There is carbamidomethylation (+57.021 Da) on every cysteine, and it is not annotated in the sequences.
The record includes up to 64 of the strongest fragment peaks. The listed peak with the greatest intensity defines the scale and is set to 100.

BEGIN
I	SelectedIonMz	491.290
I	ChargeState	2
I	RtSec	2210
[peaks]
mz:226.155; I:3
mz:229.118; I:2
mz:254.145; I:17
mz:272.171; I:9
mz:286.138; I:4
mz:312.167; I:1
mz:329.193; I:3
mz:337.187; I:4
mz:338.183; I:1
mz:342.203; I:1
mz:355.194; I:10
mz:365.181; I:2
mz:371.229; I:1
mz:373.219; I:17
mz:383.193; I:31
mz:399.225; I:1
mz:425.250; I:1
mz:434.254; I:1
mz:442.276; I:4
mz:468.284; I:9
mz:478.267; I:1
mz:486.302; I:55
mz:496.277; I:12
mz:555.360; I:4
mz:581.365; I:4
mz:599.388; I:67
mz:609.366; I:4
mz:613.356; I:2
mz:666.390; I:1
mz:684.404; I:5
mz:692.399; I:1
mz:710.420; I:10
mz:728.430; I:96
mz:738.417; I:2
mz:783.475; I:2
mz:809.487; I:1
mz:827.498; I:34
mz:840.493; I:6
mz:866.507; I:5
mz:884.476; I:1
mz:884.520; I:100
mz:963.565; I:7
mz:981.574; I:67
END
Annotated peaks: 272.171 -> y2, 373.219 -> y3, 609.366 -> b6, 710.420 -> b7, 692.399 -> b7-H2O, 581.365 -> a6, 981.574 -> precursor
Proposed peptide: LGLEVPTPR, high
Formula: C44H76N12O13
Calculated monoisotopic mass: 980.5655 Da
Explained intensity: 18%
Backbone bonds with an ion: 2 of 8
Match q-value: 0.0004
Source protein: site-specific DNA-methyltransferase (adenine-specific) (CCNA_00869, A0A0H3C6H9)
Location: 441-449
Species: Caulobacter vibrioides
Residues the ladder does not order: L1-P6, P8-R9

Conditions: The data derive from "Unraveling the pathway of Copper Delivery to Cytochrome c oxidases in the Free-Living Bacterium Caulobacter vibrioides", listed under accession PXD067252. Source organism: Caulobacter vibrioides NA1000. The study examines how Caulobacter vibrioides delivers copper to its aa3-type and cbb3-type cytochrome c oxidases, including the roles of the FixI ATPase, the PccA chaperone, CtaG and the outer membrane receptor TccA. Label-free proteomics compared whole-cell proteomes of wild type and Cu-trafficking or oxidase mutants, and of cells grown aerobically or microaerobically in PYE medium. Sample conditions: strain: NA1000; material: whole cells. Digestion protease: trypsin. The peptides were measured on timsTOF Pro.